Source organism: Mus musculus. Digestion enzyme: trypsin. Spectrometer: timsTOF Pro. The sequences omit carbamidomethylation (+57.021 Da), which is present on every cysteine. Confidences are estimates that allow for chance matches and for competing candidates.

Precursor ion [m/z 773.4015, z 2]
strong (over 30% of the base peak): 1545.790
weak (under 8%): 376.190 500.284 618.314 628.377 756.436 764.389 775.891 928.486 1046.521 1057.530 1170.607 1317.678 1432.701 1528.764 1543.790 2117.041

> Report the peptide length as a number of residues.
The peptide is 13 residues long.

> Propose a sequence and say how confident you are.
LDFLEGDQKPVER
Reliability: 99%

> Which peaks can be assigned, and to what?
376.190: b3 | 500.284: y4 | 618.314: b5 | 628.377: y5 | 756.436: y6 | 764.389: parent-H2O++ | 928.486: y8 | 1046.521: b9 | 1057.530: y9 | 1170.607: y10 | 1317.678: y11 | 1432.701: y12 | 1545.790: parent